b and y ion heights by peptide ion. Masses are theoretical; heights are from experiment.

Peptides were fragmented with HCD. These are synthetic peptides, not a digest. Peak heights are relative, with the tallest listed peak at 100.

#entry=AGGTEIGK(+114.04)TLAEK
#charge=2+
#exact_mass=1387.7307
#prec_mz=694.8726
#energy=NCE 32
129.066 = 4.0 "b2"
147.113 = 11.0 "y1"
186.087 = 6.0 "b3"
276.155 = 11.0 "y2"
287.135 = 9.0 "b4"
347.193 = 19.0 "y3"
416.178 = 18.0 "b5"
460.277 = 11.0 "y4"
487.287 = 5.0 "y8(2+)"
529.262 = 5.0 "b6"
551.809 = 2.0 "y9(2+)"
561.324 = 23.0 "y5"
602.333 = 6.0 "y10(2+)"
630.843 = 5.0 "y11(2+)"
659.354 = 5.0 "y12(2+)"
803.462 = 14.0 "y6"
828.421 = 4.0 "b8"
860.484 = 100.0 "y7"
929.469 = 2.0 "b9"
973.568 = 46.0 "y8"
1042.553 = 3.0 "b10"
1102.610 = 20.0 "y9"
1113.590 = 2.0 "b11"
1203.658 = 2.0 "y10"
1242.632 = 2.0 "b12"
1260.679 = 2.0 "y11"

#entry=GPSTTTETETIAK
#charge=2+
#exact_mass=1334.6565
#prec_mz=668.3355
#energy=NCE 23
147.113 = 21.0 "y1"
155.081 = 57.0 "b2"
218.150 = 51.0 "y2"
242.114 = 64.0 "b3"
331.234 = 14.0 "y3"
343.161 = 42.0 "b4"
432.282 = 25.0 "y4"
444.209 = 31.0 "b5"
446.735 = 1.0 "y8(2+)"
497.259 = 3.0 "y9(2+)"
545.257 = 11.0 "b6"
547.782 = 5.0 "y10(2+)"
561.324 = 16.0 "y5"
591.298 = 6.0 "y11(2+)"
639.825 = 42.0 "y12(2+)"
662.372 = 49.0 "y6"
674.299 = 10.0 "b7"
775.347 = 3.0 "b8"
791.415 = 45.0 "y7"
892.462 = 100.0 "y8"
904.389 = 4.0 "b9"
993.510 = 87.0 "y9"
1005.437 = 3.0 "b10"
1094.558 = 47.0 "y10"
1118.521 = 7.0 "b11"
1181.590 = 53.0 "y11"
1189.558 = 4.0 "b12"

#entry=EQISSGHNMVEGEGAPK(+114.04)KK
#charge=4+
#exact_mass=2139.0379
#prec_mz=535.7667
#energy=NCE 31
147.113 = 4.0 "y1"
258.108 = 13.0 "b2"
307.703 = 12.0 "y4(2+)"
343.221 = 2.0 "y5(2+)"
371.732 = 13.0 "y6(2+)"
436.253 = 2.0 "y7(2+)"
464.764 = 10.0 "y8(2+)"
513.596 = 8.0 "y13(3+)"
517.346 = 2.0 "y3"
529.285 = 15.0 "y9(2+)"
532.603 = 13.0 "y14(3+)"
561.614 = 29.0 "y15(3+)"
578.820 = 9.0 "y10(2+)"
590.625 = 100.0 "y16(3+)"
614.398 = 27.0 "y4"
628.320 = 40.0 "y17(3+)"
644.340 = 7.0 "y11(2+)"
701.361 = 13.0 "y12(2+)"
742.457 = 8.0 "y6"
769.891 = 2.0 "y13(2+)"
798.402 = 2.0 "y14(2+)"
841.918 = 4.0 "y15(2+)"
885.434 = 6.0 "y16(2+)"
928.521 = 5.0 "y8"
1057.564 = 3.0 "y9"

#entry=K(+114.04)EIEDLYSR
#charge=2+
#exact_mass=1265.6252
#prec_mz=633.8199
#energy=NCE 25
175.119 = 6.0 "y1"
262.151 = 18.0 "y2"
327.166 = 2.0 "y5(2+)"
372.188 = 49.0 "b2"
425.214 = 22.0 "y3"
485.272 = 38.0 "b3"
538.298 = 28.0 "y4"
614.314 = 12.0 "b4"
653.325 = 30.0 "y5"
729.341 = 12.0 "b5"
782.368 = 56.0 "y6"
842.425 = 9.0 "b6"
895.452 = 100.0 "y7"
1005.489 = 8.0 "b7"
1024.495 = 21.0 "y8"
1092.521 = 2.0 "b8"

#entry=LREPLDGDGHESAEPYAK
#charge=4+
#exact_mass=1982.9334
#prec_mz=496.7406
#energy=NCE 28
147.113 = 6.0 "y1"
200.121 = 2.0 "b3(2+)"
218.150 = 7.0 "y2"
239.637 = 7.0 "y4(2+)"
248.648 = 20.0 "b4(2+)"
270.192 = 4.0 "b2"
305.190 = 3.0 "b5(2+)"
362.703 = 7.0 "b6(2+)"
381.213 = 3.0 "y3"
399.235 = 25.0 "b3"
478.266 = 26.0 "y4"
496.288 = 95.0 "b4"
516.243 = 5.0 "y9(2+)"
544.754 = 10.0 "y10(2+)"
545.767 = 2.0 "b10(2+)"
602.267 = 7.0 "y11(2+)"
607.309 = 2.0 "y5"
609.372 = 12.0 "b5"
624.290 = 2.0 "y17(3+)"
630.778 = 38.0 "y12(2+)"
653.805 = 4.0 "b12(2+)"
678.346 = 3.0 "y6"
688.292 = 100.0 "y13(2+)"
724.399 = 3.0 "b6"
744.834 = 5.0 "y14(2+)"
753.845 = 2.0 "b14(2+)"
765.378 = 8.0 "y7"
894.420 = 8.0 "y8"

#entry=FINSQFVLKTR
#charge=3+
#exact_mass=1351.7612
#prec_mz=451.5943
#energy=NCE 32
175.119 = 18.0 "y1"
259.176 = 2.0 "y4(2+)"
261.160 = 15.0 "b2"
276.167 = 22.0 "y2"
308.711 = 3.0 "y5(2+)"
375.203 = 4.0 "b3"
382.245 = 11.0 "y6(2+)"
404.262 = 32.0 "y3"
446.274 = 7.0 "y7(2+)"
462.235 = 3.0 "b4"
489.790 = 39.0 "y8(2+)"
517.346 = 75.0 "y4"
539.308 = 3.0 "b9(2+)"
546.812 = 62.0 "y9(2+)"
590.293 = 3.0 "b5"
603.354 = 11.0 "y10(2+)"
616.414 = 70.0 "y5"
763.482 = 100.0 "y6"
891.541 = 27.0 "y7"
978.573 = 15.0 "y8"
1092.616 = 4.0 "y9"

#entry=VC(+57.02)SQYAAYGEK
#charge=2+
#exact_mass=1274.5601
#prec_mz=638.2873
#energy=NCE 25
147.113 = 4.0 "y1"
260.106 = 100.0 "b2"
276.155 = 2.0 "y2"
333.177 = 15.0 "y3"
347.138 = 9.0 "b3"
475.197 = 5.0 "b4"
496.240 = 14.0 "y4"
508.738 = 2.0 "y9(2+)"
567.277 = 13.0 "y5"
588.753 = 50.0 "y10(2+)"
709.297 = 1.0 "b6"
780.334 = 1.0 "b7"
801.378 = 24.0 "y7"
929.436 = 11.0 "y8"
1016.468 = 84.0 "y9"
1176.499 = 8.0 "y10"

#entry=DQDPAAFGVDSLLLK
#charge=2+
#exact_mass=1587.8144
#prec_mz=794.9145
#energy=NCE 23
147.113 = 8.0 "y1"
244.093 = 40.0 "b2"
260.197 = 9.0 "y2"
359.120 = 71.0 "b3"
373.281 = 7.0 "y3"
456.173 = 4.0 "b4"
486.365 = 2.0 "y4"
527.210 = 12.0 "b5"
573.397 = 5.0 "y5"
598.247 = 46.0 "b6"
615.858 = 100.0 "y12(2+)"
673.372 = 29.0 "y13(2+)"
688.424 = 14.0 "y6"
737.401 = 1.0 "y14(2+)"
745.315 = 43.0 "b7"
787.492 = 7.0 "y7"
802.337 = 4.0 "b8"
844.514 = 70.0 "y8"
901.405 = 6.0 "b9"
991.582 = 66.0 "y9"
1062.619 = 24.0 "y10"
1133.656 = 8.0 "y11"
1216.548 = 2.0 "b12"
1230.709 = 70.0 "y12"
1329.632 = 4.0 "b13"
1345.736 = 25.0 "y13"
1442.716 = 3.0 "b14"

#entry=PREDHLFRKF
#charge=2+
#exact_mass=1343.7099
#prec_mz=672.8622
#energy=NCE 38
254.161 = 29.0 "b2"
294.181 = 19.0 "y2"
318.148 = 10.0 "b5(2+)"
374.690 = 13.0 "b6(2+)"
498.231 = 100.0 "b4"
526.275 = 15.0 "b8(2+)"
590.323 = 44.0 "b9(2+)"
597.351 = 9.0 "y4"
624.336 = 10.0 "y9(2+)"
635.290 = 33.0 "b5"
710.435 = 15.0 "y5"
748.374 = 16.0 "b6"
847.494 = 77.0 "y6"
895.442 = 14.0 "b7"
962.521 = 8.0 "y7"
1091.563 = 17.0 "y8"

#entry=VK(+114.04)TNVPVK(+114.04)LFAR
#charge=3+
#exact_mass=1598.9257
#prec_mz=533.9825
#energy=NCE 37
175.119 = 36.0 "y1"
246.156 = 14.0 "y2"
342.214 = 11.0 "b2"
374.727 = 3.0 "y5(2+)"
393.224 = 39.0 "y3"
443.261 = 8.0 "b3"
472.787 = 33.0 "y7(2+)"
506.309 = 71.0 "y4"
557.304 = 31.0 "b4"
656.373 = 56.0 "b5"
748.446 = 100.0 "y5"
753.425 = 4.0 "b6"
847.515 = 45.0 "y6"
852.494 = 5.0 "b7"
944.568 = 98.0 "y7"

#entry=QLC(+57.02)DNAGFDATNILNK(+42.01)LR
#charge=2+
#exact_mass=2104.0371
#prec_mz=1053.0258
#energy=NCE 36
175.119 = 43.0 "y1"
242.150 = 18.0 "b2"
288.203 = 19.0 "y2"
402.181 = 11.0 "b3"
458.309 = 22.0 "y3"
517.208 = 5.0 "b4"
572.352 = 44.0 "y4"
631.250 = 1.0 "b5"
685.436 = 59.0 "y5"
798.520 = 21.0 "y6"
912.562 = 35.0 "y7"
1013.610 = 42.0 "y8"
1084.647 = 100.0 "y9"
1199.674 = 70.0 "y10"
1346.743 = 30.0 "y11"
1403.764 = 85.0 "y12"
1474.801 = 32.0 "y13"
1588.844 = 18.0 "y14"
1703.871 = 8.0 "y15"
1863.902 = 5.0 "y16"